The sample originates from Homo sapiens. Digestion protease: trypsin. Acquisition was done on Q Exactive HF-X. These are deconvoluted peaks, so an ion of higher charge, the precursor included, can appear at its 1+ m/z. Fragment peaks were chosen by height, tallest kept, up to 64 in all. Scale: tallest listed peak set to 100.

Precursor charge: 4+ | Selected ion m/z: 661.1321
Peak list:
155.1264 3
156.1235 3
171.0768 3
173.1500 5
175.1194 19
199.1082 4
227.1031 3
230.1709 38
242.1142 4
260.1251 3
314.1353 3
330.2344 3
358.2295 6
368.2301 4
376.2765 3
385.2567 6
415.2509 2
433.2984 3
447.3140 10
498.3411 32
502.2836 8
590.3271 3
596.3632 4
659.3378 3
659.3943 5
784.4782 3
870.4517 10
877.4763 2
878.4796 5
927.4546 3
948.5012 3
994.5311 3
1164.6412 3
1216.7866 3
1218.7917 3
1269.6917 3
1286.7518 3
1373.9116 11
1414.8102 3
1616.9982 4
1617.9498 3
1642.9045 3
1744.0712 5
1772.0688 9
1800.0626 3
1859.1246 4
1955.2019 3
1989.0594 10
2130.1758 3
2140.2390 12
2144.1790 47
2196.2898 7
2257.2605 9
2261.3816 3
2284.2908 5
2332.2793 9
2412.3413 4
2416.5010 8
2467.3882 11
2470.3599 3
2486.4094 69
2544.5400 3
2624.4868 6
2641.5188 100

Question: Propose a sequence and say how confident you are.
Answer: [+229.1629]-QGSPGSVSK[+229.1629]QK[+229.1629]PC[+57.0215]DLPLR
Estimated confidence: confident, 99%

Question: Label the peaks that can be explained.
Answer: 175.1194 y1 | 385.2567 y3 | 498.3411 y4 | 870.4517 y7 | 1800.0626 y11 | 2140.2390 y15 | 2284.2908 y17 | 358.2295 b1 | 415.2509 b2 | 502.2836 b3 | 1286.7518 b9 | 1414.8102 b10 | 1772.0688 b11 | 2144.1790 b14 | 2257.2605 b15 | 2467.3882 b17 | 368.2301 y3-NH3 | 330.2344 a1 | 1744.0712 a11 | 2641.5188 p | 242.1142 internal-GSP | 230.1709 cleaved tag

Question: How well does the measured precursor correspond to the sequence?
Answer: theoretical_mz=661.1320; error=+0.1 ppm.

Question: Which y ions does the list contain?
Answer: y1, y3, y4, y7, y11, y15 and y17.